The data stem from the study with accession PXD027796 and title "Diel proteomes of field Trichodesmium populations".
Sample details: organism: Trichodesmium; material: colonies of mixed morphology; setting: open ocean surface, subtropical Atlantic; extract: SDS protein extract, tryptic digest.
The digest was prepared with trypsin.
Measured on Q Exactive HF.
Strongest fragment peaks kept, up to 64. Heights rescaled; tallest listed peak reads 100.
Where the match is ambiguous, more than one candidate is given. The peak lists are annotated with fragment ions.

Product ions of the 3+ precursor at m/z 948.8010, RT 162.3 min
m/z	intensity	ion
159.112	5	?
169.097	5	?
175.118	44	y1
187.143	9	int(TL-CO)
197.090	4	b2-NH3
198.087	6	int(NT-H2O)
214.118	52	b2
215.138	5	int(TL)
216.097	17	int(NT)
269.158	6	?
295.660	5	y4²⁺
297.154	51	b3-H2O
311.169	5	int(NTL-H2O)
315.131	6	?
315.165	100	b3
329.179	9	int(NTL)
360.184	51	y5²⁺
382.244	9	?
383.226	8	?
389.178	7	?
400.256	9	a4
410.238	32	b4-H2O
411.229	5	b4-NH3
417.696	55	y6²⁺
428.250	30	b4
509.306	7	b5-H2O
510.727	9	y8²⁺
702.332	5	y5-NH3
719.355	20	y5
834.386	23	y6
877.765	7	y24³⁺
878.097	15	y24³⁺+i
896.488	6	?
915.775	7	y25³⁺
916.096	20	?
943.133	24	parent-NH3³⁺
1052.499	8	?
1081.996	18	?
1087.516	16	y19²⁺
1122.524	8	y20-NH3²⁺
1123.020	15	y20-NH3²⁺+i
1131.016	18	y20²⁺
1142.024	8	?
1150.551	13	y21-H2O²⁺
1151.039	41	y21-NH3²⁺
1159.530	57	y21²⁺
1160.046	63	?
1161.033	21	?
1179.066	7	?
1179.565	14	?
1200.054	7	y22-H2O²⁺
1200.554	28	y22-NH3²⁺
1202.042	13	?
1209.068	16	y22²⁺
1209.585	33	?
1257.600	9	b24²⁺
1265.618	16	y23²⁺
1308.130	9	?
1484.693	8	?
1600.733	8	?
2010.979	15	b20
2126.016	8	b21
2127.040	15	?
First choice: VNTLVGSALEAVRGEQAEADDEQMRR, probable
Mods: none | Precursor error: -0.7 ppm | Matched intensity: 75% | Backbone bonds with an ion: 13 of 25 | Neutral mass: 2843.381 Da | Residues whose order the peaks leave open: A8-E18, A19-D20, Q23-M24